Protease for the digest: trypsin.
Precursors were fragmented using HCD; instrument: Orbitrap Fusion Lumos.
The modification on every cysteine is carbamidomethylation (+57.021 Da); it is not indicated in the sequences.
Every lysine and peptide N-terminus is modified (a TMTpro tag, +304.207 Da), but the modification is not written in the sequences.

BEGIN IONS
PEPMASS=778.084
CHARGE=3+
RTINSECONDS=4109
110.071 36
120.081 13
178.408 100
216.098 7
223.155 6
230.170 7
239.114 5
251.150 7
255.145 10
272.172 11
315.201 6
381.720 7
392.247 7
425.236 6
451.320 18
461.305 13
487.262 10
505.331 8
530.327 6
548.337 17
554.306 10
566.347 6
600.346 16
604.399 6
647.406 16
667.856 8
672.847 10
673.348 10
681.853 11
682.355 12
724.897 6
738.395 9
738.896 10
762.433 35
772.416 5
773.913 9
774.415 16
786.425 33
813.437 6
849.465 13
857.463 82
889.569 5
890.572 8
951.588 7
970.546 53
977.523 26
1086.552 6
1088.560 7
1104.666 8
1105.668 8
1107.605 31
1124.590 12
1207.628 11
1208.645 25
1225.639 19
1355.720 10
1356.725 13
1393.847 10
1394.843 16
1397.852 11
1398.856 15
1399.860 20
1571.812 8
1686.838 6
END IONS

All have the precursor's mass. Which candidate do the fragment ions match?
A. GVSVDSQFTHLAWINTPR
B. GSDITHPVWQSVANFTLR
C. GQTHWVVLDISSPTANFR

Result: A, GVSVDSQFTHLAWINTPR.

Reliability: secure
Ion assignments: immonium H 110.071, immonium F 120.081, SQ internal 216.098, HL-CO internal 223.155, TH internal 239.114, HL internal 251.150, y_2-NH3 255.145, y_2 272.172, b_2 461.305, y_4 487.262, b_3-H2O 530.327, b_3 548.337, y_9++ 554.306, y_5 600.346, b_4 647.406, b_10-H2O++ 672.847, b_10-H2O++ M+1 673.348, b_10++ 681.853, b_10++ M+1 682.355, b_11++ 738.395, b_11++ M+1 738.896, b_5 762.433, b_12++ 773.913, b_12++ M+1 774.415, y_6 786.425, b_6 849.465, y_7 857.463, y_8 970.546, b_7 977.523, y_9 1107.605, b_8 1124.590, b_9-H2O 1207.628, y_10 1208.645, b_9 1225.639, y_11 1355.720, y_11 M+1 1356.725